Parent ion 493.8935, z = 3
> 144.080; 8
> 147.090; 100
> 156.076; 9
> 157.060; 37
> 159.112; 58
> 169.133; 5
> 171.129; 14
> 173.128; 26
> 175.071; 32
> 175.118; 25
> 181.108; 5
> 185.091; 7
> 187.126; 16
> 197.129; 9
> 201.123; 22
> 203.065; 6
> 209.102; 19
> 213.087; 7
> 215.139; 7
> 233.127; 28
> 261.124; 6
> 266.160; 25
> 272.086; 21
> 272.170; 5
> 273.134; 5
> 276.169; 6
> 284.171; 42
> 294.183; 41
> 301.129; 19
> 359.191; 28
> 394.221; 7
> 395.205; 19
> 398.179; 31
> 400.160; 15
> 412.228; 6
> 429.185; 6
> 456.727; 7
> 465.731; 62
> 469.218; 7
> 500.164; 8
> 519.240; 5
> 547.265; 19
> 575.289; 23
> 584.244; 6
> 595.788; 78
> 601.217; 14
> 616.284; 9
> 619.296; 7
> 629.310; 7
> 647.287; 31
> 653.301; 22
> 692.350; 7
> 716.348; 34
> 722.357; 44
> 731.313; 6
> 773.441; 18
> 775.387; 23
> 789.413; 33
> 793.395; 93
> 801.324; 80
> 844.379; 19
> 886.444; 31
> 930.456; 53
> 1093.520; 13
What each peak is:
  157.06 b2-H2O
  175.07 b2
  266.16 y2-H2O
  272.09 b3-H2O
  284.17 y2
  394.22 y3-H2O
  395.21 y3-NH3
  398.18 int(PYH)
  412.23 y3
  429.19 int(YQH)
  465.73 y7²⁺
  469.22 int(PYHA)
  547.27 y8²⁺
  575.29 y4
  595.79 y9²⁺
  616.28 int(PYHAF)
  653.30 y10²⁺
  722.36 y5
  793.40 y6
  930.46 y7
  1093.52 y8
Proposed sequence: SSDPYHAFYQHK
Estimated probability: 99%
Theoretical neutral mass: 1478.6579 Da | Mass error: +0.5 ppm | Intensity explained: 44%

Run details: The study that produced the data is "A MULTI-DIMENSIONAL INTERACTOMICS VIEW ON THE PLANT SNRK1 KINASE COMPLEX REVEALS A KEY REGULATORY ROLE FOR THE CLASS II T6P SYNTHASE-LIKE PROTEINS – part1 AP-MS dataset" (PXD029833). Sample: Arabidopsis thaliana. Cleaved with trypsin.